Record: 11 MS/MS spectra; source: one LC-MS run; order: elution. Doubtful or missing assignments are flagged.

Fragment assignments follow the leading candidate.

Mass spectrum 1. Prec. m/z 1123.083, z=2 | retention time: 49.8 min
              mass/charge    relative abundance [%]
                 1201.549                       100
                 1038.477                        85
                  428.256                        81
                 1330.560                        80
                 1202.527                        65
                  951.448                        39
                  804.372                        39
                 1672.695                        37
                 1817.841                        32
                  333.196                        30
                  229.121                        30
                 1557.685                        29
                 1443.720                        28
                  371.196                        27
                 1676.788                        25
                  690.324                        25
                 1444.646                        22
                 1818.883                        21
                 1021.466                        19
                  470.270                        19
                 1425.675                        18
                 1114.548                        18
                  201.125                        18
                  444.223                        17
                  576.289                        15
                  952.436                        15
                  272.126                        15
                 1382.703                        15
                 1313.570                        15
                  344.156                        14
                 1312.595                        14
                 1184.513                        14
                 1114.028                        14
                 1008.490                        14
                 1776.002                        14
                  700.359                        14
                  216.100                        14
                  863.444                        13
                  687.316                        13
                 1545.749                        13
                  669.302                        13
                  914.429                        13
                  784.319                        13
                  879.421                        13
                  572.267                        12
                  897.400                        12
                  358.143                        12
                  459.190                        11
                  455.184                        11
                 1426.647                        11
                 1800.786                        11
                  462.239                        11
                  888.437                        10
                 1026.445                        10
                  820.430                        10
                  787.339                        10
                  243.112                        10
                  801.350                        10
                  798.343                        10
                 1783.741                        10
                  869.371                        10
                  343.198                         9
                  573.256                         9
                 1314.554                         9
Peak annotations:
mz,ion
428.26,y4
700.36,y7 +TGN
1425.68,y13
1676.79,y16 +GGH
888.44,y17²⁺ +V
272.13,b3 +GVD
371.20,b4 +V
470.27,b5 +V
820.43,b9
1382.70,b14
1545.75,b15 +Y
879.42,y17-H2O²⁺
343.20,a4
1114.55,prec-NH3²⁺
Sequence: GVDVVVGGHSNTFLYTGNPPSK, 0.90
Theoretical neutral mass: 2244.1175 Da
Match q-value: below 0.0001
Protein match: 5'-nucleotidase (NT5E, P21589)
Measured neutral mass: 2244.151 Da
Order not fixed by the main ion series: G1-D3, G7-H9, S10-L14, T16-N18, P19-K22

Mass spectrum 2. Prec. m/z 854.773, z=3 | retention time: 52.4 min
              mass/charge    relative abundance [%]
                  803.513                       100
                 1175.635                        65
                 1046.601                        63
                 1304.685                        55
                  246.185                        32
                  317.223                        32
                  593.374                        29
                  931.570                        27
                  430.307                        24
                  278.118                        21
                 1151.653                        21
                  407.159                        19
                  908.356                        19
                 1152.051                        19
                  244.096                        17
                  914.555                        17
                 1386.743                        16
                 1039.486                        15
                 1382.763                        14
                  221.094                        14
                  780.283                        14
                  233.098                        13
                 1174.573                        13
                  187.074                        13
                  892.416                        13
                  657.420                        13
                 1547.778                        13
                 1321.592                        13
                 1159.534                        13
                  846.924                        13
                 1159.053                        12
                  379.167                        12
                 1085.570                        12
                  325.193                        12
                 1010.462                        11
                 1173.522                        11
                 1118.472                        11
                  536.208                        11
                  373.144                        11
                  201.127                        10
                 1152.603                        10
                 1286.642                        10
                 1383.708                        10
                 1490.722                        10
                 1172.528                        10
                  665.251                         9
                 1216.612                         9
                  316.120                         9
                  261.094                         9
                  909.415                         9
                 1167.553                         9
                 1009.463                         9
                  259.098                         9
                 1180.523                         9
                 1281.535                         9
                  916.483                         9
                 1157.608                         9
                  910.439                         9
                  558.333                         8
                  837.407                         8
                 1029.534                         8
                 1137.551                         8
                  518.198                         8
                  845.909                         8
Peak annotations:
mz,ion
246.19,y2 +VK
1085.57,y10
1382.76,y13 +PSL
916.48,y17²⁺
261.09,b2 +ME
1180.52,b12
1159.05,b23²⁺
233.10,a2
Sequence: MEGGGAEVHAQLPSLEGDLRGPDVK, 0.60
Measured neutral mass: 2561.297 Da

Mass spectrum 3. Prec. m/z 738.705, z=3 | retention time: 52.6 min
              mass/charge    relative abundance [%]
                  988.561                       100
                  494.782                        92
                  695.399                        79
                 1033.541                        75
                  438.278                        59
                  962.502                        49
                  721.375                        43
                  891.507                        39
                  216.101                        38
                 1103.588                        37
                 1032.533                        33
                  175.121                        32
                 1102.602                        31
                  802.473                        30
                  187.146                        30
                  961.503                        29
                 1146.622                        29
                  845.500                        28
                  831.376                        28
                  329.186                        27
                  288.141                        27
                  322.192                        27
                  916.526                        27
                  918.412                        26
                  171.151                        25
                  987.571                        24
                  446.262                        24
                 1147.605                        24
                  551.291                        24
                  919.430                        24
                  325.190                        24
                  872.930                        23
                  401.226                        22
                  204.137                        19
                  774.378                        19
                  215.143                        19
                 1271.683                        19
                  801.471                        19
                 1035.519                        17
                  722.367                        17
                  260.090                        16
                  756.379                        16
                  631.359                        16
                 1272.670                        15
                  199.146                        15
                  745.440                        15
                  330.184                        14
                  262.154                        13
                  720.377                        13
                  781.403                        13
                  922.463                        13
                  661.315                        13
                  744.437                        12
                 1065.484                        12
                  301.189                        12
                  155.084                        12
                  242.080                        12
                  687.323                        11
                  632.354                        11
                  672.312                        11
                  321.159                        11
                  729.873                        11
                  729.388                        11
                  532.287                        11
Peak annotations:
mz,ion
438.28,y4
891.51,y8
446.26,y8²⁺
988.56,y9 +P
494.78,y9²⁺
215.14,b2 +TL
661.32,b6
187.15,a2
325.19,internal-VQP
551.29,internal-PPEVQ
Sequence: TLTETDLYC[+57.0215]EPPEVQPPPK, 0.90
Theoretical neutral mass: 2213.0562 Da
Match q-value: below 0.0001
Protein match: Plexin-B2 (PLXNB2, O15031)
Measured neutral mass: 2213.093 Da
Order not fixed by the main ion series: T1-L2, T3-D6, L7-E10, P12-Q15, P16-K19

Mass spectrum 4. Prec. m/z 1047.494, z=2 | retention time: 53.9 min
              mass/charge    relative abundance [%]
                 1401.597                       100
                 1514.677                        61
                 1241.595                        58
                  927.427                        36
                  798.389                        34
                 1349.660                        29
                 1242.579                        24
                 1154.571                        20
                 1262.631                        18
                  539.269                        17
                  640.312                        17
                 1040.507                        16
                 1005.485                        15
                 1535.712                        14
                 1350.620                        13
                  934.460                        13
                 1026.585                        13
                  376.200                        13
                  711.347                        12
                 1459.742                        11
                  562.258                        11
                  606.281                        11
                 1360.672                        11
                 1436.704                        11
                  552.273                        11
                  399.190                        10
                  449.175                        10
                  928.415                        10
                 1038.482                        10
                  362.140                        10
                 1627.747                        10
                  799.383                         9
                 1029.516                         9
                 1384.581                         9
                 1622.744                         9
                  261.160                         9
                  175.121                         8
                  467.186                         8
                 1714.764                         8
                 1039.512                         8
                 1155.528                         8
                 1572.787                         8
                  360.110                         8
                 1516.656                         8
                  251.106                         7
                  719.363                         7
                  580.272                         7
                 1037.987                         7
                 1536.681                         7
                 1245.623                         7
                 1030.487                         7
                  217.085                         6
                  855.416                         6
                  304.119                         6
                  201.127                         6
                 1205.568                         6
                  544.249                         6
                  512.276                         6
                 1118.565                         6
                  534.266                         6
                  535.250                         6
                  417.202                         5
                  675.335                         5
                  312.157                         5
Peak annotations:
mz,ion
175.12,y1 +R
376.20,y3 +SN
539.27,y4 +Y
640.31,y5 +T
711.35,y6 +A
798.39,y7 +S
927.43,y8 +E
1040.51,y9 +L
1154.57,y10 +N
1241.60,y11 +S
1401.60,y12 +C[+57.0215]
1514.68,y13 +L
1627.75,y14 +L
251.11,b2 +YS
467.19,b4 +ES
580.27,b5 +L
1384.58,y12-NH3
362.14,b3-H2O
449.18,b4-H2O
562.26,b5-H2O
675.34,b6-H2O
552.27,a5
1038.48,prec-H2O²⁺
201.13,internal-SL
217.09,internal-SE
304.12,internal-SES
417.20,internal-SESL
Sequence: YSESLLC[+57.0215]SNLESATYSNR, 0.99
Theoretical neutral mass: 2092.9371 Da
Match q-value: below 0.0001
Protein match: Mitochondrial import receptor subunit TOM34 (TOMM34, Q15785)
Measured neutral mass: 2092.973 Da
Order not fixed by the main ion series: Y1-S2, E3-S4, S16-N17

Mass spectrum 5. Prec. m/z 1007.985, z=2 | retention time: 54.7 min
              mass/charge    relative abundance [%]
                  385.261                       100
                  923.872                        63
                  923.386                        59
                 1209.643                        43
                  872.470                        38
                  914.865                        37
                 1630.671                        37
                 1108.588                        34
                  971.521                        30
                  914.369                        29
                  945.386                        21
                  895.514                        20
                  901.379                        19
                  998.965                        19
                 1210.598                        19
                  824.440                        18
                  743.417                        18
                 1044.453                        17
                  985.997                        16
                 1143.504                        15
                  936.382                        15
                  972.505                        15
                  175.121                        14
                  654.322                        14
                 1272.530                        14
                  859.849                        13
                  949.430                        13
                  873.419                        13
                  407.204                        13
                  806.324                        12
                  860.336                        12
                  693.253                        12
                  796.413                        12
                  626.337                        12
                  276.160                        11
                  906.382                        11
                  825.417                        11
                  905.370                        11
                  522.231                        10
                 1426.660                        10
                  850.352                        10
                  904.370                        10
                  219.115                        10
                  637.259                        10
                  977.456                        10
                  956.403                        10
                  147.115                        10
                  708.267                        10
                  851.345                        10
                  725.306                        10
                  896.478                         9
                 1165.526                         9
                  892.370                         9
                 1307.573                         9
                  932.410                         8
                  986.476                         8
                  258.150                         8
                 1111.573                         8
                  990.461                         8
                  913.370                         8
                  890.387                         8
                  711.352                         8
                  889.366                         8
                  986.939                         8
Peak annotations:
mz,ion
175.12,y1 +R
385.26,y3 +PI
743.42,y7
872.47,y8 +E
971.52,y9 +V
1108.59,y10 +H
1209.64,y11 +T
219.12,b2 +AF
693.25,b6
806.32,b7 +I
1044.45,b9 +TH
1143.50,b10 +V
1272.53,b11 +E
1630.67,b15
889.37,b8-H2O
998.97,prec-H2O²⁺
Sequence: AFEDDDITHVEGSVDPIR, 0.90
Theoretical neutral mass: 2013.9280 Da
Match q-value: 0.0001
Protein match: Obg-like ATPase 1 (OLA1, Q9NTK5)
Measured neutral mass: 2013.955 Da
Order not fixed by the main ion series: A1-F2, E3-D6, G12-D15, P16-I17

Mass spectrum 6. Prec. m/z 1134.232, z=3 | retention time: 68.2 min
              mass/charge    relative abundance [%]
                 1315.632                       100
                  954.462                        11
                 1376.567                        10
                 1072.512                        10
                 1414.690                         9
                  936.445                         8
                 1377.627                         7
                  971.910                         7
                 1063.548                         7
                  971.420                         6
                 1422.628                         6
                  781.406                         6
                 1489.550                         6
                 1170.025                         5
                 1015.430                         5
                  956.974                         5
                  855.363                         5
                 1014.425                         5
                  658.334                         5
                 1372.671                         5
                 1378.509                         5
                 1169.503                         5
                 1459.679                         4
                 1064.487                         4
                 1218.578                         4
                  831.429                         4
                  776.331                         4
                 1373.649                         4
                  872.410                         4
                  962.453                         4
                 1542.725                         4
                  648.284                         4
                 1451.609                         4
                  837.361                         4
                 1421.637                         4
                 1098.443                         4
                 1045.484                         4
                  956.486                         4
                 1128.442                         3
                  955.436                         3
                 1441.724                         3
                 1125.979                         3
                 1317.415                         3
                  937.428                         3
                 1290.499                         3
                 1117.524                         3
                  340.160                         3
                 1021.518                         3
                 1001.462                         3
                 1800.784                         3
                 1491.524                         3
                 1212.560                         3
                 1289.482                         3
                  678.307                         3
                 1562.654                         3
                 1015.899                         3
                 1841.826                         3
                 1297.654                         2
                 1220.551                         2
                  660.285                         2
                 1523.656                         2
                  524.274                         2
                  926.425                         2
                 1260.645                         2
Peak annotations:
mz,ion
648.28,y5
776.33,y6 +Q
1289.48,y10
1376.57,y11 +S
971.42,y16²⁺
524.27,b5
831.43,b8 +LGH
1063.55,b10 +MT
956.49,b18²⁺
1373.65,y24-H2O²⁺
1542.73,y27-NH3²⁺
1441.72,b14-H2O
Sequence: VSIHSLGHMTPVLSPQNLLSC[+57.0215]DTHQQQGC[+57.0215]R, 0.60
Measured neutral mass: 3399.674 Da

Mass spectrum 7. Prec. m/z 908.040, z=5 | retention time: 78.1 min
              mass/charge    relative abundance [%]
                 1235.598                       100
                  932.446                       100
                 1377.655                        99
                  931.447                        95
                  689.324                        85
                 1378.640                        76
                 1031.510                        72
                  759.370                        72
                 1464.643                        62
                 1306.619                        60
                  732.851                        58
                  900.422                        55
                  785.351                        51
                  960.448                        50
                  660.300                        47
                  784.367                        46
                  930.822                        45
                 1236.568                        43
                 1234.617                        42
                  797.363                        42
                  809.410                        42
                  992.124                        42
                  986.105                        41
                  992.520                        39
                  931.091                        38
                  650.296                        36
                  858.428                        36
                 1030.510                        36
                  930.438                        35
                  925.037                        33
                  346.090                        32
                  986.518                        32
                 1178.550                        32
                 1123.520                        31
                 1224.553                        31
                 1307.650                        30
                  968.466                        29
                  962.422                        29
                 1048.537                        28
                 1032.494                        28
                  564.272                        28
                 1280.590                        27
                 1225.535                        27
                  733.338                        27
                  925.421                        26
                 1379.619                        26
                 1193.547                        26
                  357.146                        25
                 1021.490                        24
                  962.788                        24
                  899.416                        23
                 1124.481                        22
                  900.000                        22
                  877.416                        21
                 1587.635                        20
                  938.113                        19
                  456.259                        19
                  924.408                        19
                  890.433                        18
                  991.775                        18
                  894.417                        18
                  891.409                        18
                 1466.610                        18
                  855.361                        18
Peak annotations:
mz,ion
660.30,y6
759.37,y7 +V
858.43,y8 +V
1021.49,y9 +Y
1193.55,y11 +GD
1280.59,y12 +S
1377.66,y13 +P
689.32,y13²⁺
1464.64,y14 +S
732.85,y14²⁺
932.45,y25³⁺
1307.65,y34³⁺
891.41,b7
968.47,b16²⁺
930.44,b22³⁺
1306.62,b21-NH3²⁺
357.15,internal-PSGD
Sequence: QWDADKFEHIQTLEGHHQEIWC[+57.0215]LAVSPSGDYVVSSSHDK, 0.90
Theoretical neutral mass: 4535.0877 Da
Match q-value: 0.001
Protein match: WD repeat-containing protein 3 (WDR3, Q9UNX4)
Measured neutral mass: 4535.164 Da
Order not fixed by the main ion series: Q1-D5, K6-F7, E8-E14, G15-H16, H17-C22, L23-V25, G29-D30, S34-K39

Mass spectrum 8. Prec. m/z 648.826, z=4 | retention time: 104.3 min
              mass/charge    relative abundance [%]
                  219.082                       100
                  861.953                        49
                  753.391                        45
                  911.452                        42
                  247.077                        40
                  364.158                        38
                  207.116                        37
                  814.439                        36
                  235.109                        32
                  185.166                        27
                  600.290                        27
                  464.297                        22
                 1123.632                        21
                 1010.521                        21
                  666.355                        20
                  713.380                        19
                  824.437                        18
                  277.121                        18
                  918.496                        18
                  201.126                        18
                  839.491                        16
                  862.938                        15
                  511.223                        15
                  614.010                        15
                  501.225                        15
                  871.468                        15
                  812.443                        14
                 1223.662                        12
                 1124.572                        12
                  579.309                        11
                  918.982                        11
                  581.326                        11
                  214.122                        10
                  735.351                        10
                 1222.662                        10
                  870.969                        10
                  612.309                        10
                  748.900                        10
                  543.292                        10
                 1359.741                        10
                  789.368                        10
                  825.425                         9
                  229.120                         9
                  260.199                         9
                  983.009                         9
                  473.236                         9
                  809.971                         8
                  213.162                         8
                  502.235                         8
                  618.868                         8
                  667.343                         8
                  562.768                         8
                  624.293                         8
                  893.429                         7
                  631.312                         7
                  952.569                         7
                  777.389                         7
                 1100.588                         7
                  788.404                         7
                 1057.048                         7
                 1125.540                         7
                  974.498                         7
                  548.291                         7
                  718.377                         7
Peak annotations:
mz,ion
260.20,y2 +IK
464.30,y4 +GF
579.31,y5 +D
666.36,y6 +S
753.39,y7 +S
824.44,y8 +A
911.45,y9 +S
1010.52,y10 +V
1222.66,y12 +VI
1359.74,y13 +H
748.90,y14²⁺ +H
861.95,y16²⁺ +PE
918.50,y17²⁺ +I
983.01,y18²⁺ +E
247.08,b2 +DM
893.43,y9-H2O
974.50,y18-NH3²⁺
219.08,a2
501.23,internal-PEHH
511.22,internal-FSFE
600.29,internal-PEHHV
713.38,internal-PEHHVI
1223.66,y12+i
Sequence: DMFSFEIPEHHVIVSASSDGFIK, 0.99
Theoretical neutral mass: 2591.2366 Da
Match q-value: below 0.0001
Protein match: p21-activated protein kinase-interacting protein 1 (PAK1IP1, Q9NWT1)
Measured neutral mass: 2591.275 Da
Order not fixed by the main ion series: D1-M2, F3-F5, P8-E9, V12-I13, G20-F21, I22-K23

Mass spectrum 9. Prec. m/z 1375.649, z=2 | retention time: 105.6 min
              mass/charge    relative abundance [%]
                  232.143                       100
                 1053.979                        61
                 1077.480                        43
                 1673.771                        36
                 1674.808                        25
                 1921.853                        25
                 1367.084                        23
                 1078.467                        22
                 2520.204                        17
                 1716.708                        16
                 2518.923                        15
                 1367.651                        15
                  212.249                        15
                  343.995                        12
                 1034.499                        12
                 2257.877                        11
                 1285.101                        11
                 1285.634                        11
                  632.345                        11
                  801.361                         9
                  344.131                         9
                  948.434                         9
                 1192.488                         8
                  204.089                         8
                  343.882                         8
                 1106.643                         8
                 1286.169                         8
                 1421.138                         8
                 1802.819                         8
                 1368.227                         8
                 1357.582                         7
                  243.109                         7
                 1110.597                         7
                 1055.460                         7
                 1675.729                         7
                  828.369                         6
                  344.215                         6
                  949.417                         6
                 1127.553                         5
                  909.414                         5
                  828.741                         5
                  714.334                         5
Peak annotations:
mz,ion
232.14,y2 +GR
714.33,y6
801.36,y7 +S
948.43,y8 +F
1077.48,y9 +E
1192.49,y10 +D
1053.98,y18²⁺
1034.50,b9
1673.77,b15
1802.82,b16 +E
Sequence: VGWSVDFSRPQLGEDEFSYGFDGR, 0.90
Theoretical neutral mass: 2749.2409 Da
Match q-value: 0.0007
Protein match: Heterogeneous nuclear ribonucleoprotein U-like protein 2 (HNRNPUL2, Q1KMD3)
Measured neutral mass: 2749.283 Da
Order not fixed by the main ion series: V1-D6, F7-R9, P10-E14, Y19-D22, G23-R24

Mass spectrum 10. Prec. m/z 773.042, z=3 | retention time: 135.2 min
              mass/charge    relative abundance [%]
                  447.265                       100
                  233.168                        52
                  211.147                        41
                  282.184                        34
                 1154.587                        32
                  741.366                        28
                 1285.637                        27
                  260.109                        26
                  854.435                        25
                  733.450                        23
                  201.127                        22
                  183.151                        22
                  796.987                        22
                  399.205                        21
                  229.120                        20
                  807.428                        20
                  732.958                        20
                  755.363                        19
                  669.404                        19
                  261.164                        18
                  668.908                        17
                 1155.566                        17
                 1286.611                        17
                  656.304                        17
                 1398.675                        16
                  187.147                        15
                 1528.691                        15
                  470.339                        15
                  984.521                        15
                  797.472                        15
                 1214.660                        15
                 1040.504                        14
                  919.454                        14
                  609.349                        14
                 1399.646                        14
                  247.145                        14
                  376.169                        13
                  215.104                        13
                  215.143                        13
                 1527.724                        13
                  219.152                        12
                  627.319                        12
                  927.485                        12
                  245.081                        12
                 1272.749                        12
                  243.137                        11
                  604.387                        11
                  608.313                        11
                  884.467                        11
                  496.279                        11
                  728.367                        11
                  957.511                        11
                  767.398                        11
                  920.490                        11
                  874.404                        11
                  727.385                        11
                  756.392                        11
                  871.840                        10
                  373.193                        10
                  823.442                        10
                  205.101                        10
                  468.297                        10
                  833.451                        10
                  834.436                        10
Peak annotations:
mz,ion
399.21,y3 +HDK
627.32,y5 +EV
741.37,y6 +N
854.44,y7 +L
1040.50,y8 +W
1154.59,y9 +N
1398.68,y11 +LM
1527.72,y12 +E
261.16,b2 +IF
755.36,y12-H2O²⁺
233.17,a2
Sequence: IFGEDEVELMNWLNEVHDK, 0.90
Theoretical neutral mass: 2316.0732 Da
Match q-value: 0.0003
Protein match: Dystonin (DST, Q03001)
Measured neutral mass: 2316.104 Da
Order not fixed by the main ion series: I1-F2, G3-V7, L9-M10, E15-V16, H17-K19

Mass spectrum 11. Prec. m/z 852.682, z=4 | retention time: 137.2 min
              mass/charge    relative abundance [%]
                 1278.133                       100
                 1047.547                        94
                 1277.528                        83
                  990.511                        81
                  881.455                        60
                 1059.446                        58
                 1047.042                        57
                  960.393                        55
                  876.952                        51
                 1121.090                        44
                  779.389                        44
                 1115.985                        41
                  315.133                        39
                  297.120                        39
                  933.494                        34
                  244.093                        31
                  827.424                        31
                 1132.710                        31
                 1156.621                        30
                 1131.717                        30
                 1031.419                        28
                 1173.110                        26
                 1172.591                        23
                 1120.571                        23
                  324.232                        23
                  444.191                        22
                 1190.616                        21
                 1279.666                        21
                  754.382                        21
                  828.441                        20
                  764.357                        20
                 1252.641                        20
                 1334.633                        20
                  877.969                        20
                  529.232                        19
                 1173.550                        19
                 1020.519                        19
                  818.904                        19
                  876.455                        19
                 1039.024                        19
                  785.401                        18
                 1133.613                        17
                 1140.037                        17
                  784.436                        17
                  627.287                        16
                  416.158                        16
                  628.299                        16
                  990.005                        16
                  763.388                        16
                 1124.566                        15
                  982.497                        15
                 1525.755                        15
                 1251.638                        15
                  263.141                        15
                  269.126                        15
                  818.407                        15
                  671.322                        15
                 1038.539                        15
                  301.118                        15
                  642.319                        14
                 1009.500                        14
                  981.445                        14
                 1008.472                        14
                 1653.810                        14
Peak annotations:
mz,ion
1059.45,y17²⁺
1115.99,y18²⁺ +L
1008.47,y25³⁺
628.30,b6
933.49,b9-H2O
Sequence: VIDGQDLLPLLLGTAQHSDHEFLMHYC[+57.0215]ER, 0.60
Measured neutral mass: 3406.699 Da

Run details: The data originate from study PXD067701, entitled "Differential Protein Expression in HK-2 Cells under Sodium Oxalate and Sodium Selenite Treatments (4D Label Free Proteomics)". The sample under study is from Homo sapiens. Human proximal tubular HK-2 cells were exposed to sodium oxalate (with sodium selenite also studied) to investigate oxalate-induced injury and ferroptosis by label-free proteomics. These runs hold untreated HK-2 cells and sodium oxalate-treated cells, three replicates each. The sample: strain: HK-2; material: cells; treatment: sodium oxalate. Protease: trypsin. The fragmentation method was HCD, and the measurements were made on Q Exactive.